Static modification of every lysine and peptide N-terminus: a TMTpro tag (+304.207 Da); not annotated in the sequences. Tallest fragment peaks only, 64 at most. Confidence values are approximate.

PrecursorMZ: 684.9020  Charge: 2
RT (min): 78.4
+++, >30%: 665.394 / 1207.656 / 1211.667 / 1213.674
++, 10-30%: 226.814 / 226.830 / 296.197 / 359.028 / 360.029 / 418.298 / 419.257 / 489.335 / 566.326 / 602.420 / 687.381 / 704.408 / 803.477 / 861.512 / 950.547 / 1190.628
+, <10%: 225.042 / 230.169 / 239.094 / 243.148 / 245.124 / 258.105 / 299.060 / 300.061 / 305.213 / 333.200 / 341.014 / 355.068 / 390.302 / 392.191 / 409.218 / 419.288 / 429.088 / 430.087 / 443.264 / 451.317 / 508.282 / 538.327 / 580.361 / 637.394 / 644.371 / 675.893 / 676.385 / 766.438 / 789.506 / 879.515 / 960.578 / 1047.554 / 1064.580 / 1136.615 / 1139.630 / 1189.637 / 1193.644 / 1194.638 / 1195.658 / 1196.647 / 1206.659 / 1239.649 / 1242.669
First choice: NFVPVVFSR
Posterior probability: 99%
Chemical formula: C59[13C]7H102N14[15N]2O15
Mass error: +0.6 ppm
Intensity explained: 30%
Cleavages seen: 5 of 8
Protein match: Probable lipid II flippase MurJ (mviN, Q6MKS3)
Protein positions: 230-238
Observed mass: 1367.789 Da
Stretches of unproven order: P4-V5, F7-R9
Fragment assignments: y3 at 409.218, y4 at 508.282, y6 at 704.408, y7 at 803.477, y8 at 950.547, b1 at 419.257, b2 at 566.326, b3 at 665.394, b5 at 861.512, b6 at 960.578, y2-NH3 at 245.124, y3-NH3 at 392.191, y6-NH3 at 687.381, a2 at 538.327, a3 at 637.394, prec-H2O^2+ at 675.893, prec-NH3^2+ at 676.385, int(VPV) at 296.197, int(FVPV) at 443.264, cleaved tag at 305.213

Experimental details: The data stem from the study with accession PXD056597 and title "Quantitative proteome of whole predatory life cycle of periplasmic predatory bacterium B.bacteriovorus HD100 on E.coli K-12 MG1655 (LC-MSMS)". This one is from Bdellovibrio bacteriovorus HD100. Sample details: strain: HD100 and K-12 MG1655; material: cell pellet; genotype: wild type; medium: Ca/HEPES buffer. Protease used: trypsin. MS/MS acquired on Orbitrap Fusion Lumos.